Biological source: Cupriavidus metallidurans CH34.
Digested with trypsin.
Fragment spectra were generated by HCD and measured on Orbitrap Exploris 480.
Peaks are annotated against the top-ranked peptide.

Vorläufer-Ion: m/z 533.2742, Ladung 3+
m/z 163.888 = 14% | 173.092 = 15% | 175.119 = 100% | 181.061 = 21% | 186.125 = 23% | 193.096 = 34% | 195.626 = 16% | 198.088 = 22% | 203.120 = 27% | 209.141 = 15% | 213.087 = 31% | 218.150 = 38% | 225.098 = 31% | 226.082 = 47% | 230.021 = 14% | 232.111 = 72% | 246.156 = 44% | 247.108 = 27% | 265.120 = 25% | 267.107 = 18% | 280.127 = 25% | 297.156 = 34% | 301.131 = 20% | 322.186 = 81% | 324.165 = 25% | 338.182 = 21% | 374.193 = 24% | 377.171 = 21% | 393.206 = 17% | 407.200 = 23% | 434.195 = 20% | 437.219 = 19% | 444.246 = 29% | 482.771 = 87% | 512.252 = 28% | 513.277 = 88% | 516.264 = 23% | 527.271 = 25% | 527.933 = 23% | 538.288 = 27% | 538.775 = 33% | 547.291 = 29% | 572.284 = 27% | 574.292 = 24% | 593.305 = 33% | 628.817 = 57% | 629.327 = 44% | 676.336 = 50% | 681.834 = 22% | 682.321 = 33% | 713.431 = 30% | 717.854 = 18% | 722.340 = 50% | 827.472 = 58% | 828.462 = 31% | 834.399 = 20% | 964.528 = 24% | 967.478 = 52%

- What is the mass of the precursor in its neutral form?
  Using (m/z − 1.00728) × 3, the mass is 1596.801 Da.

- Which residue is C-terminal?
  K, that is, lysine.

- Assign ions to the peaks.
  218.15 (y2); 444.25 (y4); 713.43 (y6); 827.47 (y7); 964.53 (y8); 482.77 (y8++); 547.29 (y9++); 628.82 (y10++); 538.29 (y9-H2O++); 538.78 (y9-NH3++); 225.10 (b2-H2O); 226.08 (b2-NH3); 324.17 (b3-H2O); 377.17 (b6-H2O++); 434.20 (b7-H2O++); 681.83 (b11-H2O++); 682.32 (b11-NH3++); 527.27 (parent-H2O+++)

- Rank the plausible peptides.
  QNVYEHNLRPEAK (prob. 0.99)

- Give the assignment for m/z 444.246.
  The annotation at m/z 444.246 is y4, which stands for the last 4 residues (PEAK), charge 1+.

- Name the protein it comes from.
  Glutathione s-transferase protein (gstN, Q1LK62), residues 105 to 117.